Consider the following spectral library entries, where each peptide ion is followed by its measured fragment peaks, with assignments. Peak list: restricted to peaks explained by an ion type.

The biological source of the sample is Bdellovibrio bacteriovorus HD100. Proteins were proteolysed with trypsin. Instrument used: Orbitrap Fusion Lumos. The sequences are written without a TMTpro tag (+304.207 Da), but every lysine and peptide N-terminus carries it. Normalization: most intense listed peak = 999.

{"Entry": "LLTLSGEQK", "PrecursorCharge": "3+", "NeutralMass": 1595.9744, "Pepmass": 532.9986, "mz_values": [281.678,305.213,390.304,418.297,451.319,531.382,561.366,562.351,579.376,604.436,614.418,632.429,708.418,717.518,727.505,745.513,765.438,832.545,852.471,889.567], "intensity_values": [189,215,142,519,999,580,76,316,439,88,508,892,91,63,91,271,81,93,77,107], "ion": ["y2-17^2+","whole tag","a1","b1","y1","b2","y2-18","y2-17","y2","a3","b3-18","b3","y3","a4","b4-18","b4","y4","b5","y5","b6"]}
Confidence: 99%

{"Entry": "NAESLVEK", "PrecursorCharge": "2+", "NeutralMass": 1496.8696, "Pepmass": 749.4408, "mz_values": [305.214,419.256,451.319,490.293,580.362,619.335,679.426,706.366,740.437,740.923,791.455,792.511,819.449,879.545,918.515,1008.580,1047.562,1079.628], "intensity_values": [539,639,999,261,921,516,555,376,169,198,328,330,835,445,899,271,773,315], "ion": ["whole tag","b1","y1","b2","y2","b3","y3","b4","precursor-18^2+","precursor-17^2+","a5","y4","b5","y5","b6","y6","b7","y7"]}
Confidence: 99%

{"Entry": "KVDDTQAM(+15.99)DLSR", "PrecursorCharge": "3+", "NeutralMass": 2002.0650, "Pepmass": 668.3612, "mz_values": [305.215,369.262,375.234,418.796,476.309,533.823,584.345,647.029,648.377,662.359,683.891,873.442,937.445,988.467,1103.499,1202.566,1266.566,1628.833], "intensity_values": [22,64,226,29,101,176,66,999,94,43,53,143,47,102,39,47,25,40], "ion": ["whole tag","b1^2+","y3","b2^2+","b3^2+","b4^2+","b5^2+","precursor-64^3+","b6^2+","precursor-18^3+","b7^2+","y8-64","y8","y9-64","y10-64","y11-64","y11","b9"]}
Confidence: 99%

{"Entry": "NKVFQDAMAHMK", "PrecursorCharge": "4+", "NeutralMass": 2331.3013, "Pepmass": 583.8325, "mz_values": [110.071,305.214,360.212,451.319,475.817,549.352,604.377,670.893,706.412,719.415,771.932,807.451], "intensity_values": [343,205,210,999,312,126,111,405,416,183,180,111], "ion": ["Imm-H","whole tag","y3^2+","y1","b3^2+","b4^2+","b5-18^2+","b6^2+","b7^2+","y3","b8^2+","b9^2+"]}
Confidence: 85%
Runners-up: NKVFQDAMAMHK | 15%

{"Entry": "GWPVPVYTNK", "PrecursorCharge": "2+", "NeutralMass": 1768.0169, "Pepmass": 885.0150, "mz_values": [305.214,362.236,451.321,513.299,520.319,548.314,565.363,645.366,666.410,716.441,744.435,829.473,912.564,940.560,1007.574,1008.571,1025.593,1103.614,1124.663,1221.716], "intensity_values": [126,401,180,59,427,736,142,102,255,265,654,328,71,83,76,80,999,79,57,388], "ion": ["whole tag","b1","y1","y6^2+","a2","b2","y2","b3","y3","a4","b4","y4","a6","b6","y6-18","y6-17","y6","b7","y7","y8"]}
Confidence: 99%

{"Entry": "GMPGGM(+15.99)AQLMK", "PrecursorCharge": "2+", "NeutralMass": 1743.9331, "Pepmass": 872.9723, "mz_values": [305.214,362.235,451.318,465.279,493.275,582.359,626.833,695.444,704.370,823.501,840.974,894.543,986.502,1099.584,1163.586,1188.667,1252.674], "intensity_values": [37,150,171,170,391,141,37,91,55,66,999,56,65,82,58,256,89], "ion": ["whole tag","b1","y1","a2","b2","y2","y9^2+","y3","b5","y4","precursor-64^2+","y5","b8-64","b9-64","b9","y9-64","y9"]}
Confidence: 99%